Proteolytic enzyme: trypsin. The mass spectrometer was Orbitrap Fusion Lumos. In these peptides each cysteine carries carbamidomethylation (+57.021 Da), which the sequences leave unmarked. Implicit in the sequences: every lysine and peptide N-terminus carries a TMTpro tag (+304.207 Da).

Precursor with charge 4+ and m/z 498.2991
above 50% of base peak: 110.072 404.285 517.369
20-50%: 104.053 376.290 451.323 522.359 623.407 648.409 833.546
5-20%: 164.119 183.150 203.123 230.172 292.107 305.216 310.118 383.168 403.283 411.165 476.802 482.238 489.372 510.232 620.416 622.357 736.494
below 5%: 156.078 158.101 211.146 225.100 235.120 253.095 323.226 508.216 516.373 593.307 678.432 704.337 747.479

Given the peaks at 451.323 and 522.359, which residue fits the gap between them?
The distance between the peaks is 71.036, which fits the residue mass of alanine (A), 71.037.

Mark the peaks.
Imm-M at 104.053; Imm-H at 110.072; int PI-28 at 183.150; int PI at 211.146; int DH-28 at 225.100; int HP at 235.120; int DH at 253.095; intact tag at 305.216; int GDH at 310.118; a1 at 376.290; b1 at 404.285; int TGDH at 411.165; y1 at 451.323; y6-18^2 at 476.802; a2 at 489.372; b2 at 517.369; y2 at 522.359; a3 at 620.416; y9^2 at 622.357; y3 at 623.407; b3 at 648.409; y4 at 736.494; b4 at 747.479; y5 at 833.546

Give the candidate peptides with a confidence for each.
VIMVTGDHPITAK 99%

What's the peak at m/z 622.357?
For m/z 622.357, the assignment is y9^2: the last 9 residues (TGDHPITAK), charge 2+.

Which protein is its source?
Sodium/potassium-transporting ATPase subunit alpha-1 (Atp1a1, Q8VDN2), residues 613 to 625; number of other genes with the same peptide: 5.

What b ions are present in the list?
b1, b2, b3 and b4.

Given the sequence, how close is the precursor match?
The calculated m/z equals 498.2967; accordingly, the error equals +4.8 ppm.